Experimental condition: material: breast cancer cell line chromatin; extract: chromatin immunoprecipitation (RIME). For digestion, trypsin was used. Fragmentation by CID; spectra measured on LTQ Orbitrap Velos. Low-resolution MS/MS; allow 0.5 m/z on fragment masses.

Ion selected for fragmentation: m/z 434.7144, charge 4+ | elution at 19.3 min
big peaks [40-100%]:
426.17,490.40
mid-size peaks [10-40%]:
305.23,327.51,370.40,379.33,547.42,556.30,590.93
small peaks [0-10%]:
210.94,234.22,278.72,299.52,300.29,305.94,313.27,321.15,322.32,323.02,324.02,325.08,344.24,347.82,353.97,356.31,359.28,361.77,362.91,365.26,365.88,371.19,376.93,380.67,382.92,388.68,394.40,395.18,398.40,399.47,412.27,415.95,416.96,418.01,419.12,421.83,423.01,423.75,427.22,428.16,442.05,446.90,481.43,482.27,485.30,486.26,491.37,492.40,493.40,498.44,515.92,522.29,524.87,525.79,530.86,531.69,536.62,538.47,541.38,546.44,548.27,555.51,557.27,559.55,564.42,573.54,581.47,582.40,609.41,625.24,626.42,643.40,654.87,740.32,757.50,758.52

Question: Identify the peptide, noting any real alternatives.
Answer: KDPSGASNPSADSPLHR (near certain, 99%)

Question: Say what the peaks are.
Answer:
305.23,y(5)^2
490.40,y(9)^2
327.51,y(9)^3
547.42,y(10)^2
590.93,y(11)^2
394.40,y(11)^3
485.30,b(5)
556.30,b(6)
643.40,b(7)
757.50,b(8)
379.33,b(8)^2
370.40,b(8)-H2O^2
557.27,b(6) iso1
758.52,b(8) iso1

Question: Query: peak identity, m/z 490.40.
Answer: m/z 490.40, ion y(9)^2, the last 9 residues (PSADSPLHR), charge 2+.

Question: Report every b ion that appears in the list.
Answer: b5, b6, b7 and b8.